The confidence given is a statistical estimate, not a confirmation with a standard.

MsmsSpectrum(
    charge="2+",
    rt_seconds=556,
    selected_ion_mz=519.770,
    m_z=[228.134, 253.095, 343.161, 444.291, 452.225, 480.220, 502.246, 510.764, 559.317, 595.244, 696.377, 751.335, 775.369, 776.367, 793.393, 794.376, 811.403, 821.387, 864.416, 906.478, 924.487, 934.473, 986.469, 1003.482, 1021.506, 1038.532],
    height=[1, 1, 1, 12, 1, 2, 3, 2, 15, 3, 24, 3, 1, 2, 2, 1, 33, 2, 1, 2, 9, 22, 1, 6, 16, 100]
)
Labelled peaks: 444.291 y4, 559.317 y5, 696.377 y6, 811.403 y7, 924.487 y8, 228.134 b2, 343.161 b3, 480.220 b4, 595.244 b5, 751.335 b7, 864.416 b8, 793.393 y7-18, 794.376 y7-17, 906.478 y8-18, 452.225 a4, 510.764 parent-18^2, 1038.532 parent, 253.095 int DH
Proposed sequence: NLDHDGVIR
Estimated confidence: 99%
Modifications: none | Chemical formula: C43H71N15O15 | Share of listed intensity explained: 80% | Bond coverage: 7 of 8 | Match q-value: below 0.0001 | Source protein: DNA-directed RNA polymerase subunit beta (rpoB, B2UQY2) | Residues: 812-820 | Residues whose order the peaks leave open: G6-V7

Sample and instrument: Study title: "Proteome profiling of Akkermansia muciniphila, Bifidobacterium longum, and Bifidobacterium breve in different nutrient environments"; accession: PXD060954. Sample source (organism): Akkermansia muciniphila ATCC BAA-835. The study asks how glycans shape growth and protein expression of Akkermansia muciniphila, Bifidobacterium breve and Bifidobacterium longum in monoculture and pairwise co-culture. Cultures were grown anaerobically for 24 h in BHI base medium alone or with glucose + N-acetylglucosamine, mucin or arabinoxylan, with three biological replicates each, and analysed by label-free proteomics. The sample: strain: ATCC BAA-835; treatment: monoculture; medium: BHI base medium; material: cell pellet; time: 24 h. The digest was prepared with trypsin. Which instrument? timsTOF Pro.